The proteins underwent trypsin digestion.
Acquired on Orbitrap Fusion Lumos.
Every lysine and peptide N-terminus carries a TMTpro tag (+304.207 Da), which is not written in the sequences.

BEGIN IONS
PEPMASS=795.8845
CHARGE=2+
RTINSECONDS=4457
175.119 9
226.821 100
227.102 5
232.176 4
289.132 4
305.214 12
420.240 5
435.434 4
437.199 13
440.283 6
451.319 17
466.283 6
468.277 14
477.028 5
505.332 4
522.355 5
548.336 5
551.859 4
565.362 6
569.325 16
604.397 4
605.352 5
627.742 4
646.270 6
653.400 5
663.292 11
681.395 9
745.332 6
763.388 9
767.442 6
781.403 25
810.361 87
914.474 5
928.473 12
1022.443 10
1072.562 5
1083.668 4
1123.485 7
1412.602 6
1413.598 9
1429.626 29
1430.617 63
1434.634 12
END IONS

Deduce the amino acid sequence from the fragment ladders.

Precursor (2+) at m/z 795.8845: neutral mass 1589.754 Da.

With water plus a proton (19.018) as the starting point, the y ladder from the C-terminus reads:
y1 175.119: +156.101 = R
y3 437.199: +262.080 = a gap consistent with D + F, or D + M(+15.99), or M + M
y5 663.292: +226.093 = a gap consistent with E + P
y6 810.361: +147.069 = F
y8 1022.443: +212.082 = a gap consistent with D + P
y9 1123.485: +101.042 = T
End of the y ladder to MH+: 467.28 = Y with the terminal +304.21

From the N-terminus, the b series, with one proton (1.007) as its origin:
b1 468.277: +467.270 = Y with the terminal +304.21
b2 569.325: +101.048 = T
b4 781.403: +212.078 = a gap consistent with D + P
b5 928.473: +147.070 = F

Putting the steps together: YT[gap 212.078]F[gap 226.093][gap 262.080]R. This is not a full sequence.

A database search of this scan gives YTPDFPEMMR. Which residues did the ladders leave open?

212.078 Da is PD, whose residues add up to 212.080.
226.093 Da is PE, whose residues add up to 226.095.
262.080 Da is MM, whose residues add up to 262.081.
Whole peptide: calculated 1589.754 Da, measured 1589.754.

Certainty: 0.99
Assignments:
  810.361 y6
  781.403 b4
  569.325 b2
  468.277 b1
  437.199 y3
  928.473 b5
  305.214 tag ion
  663.292 y5
  1022.443 y8
  763.388 b4-H2O
  175.119 y1
  1123.485 y9
  440.283 a1
  646.270 y5-NH3
  289.132 y2-NH3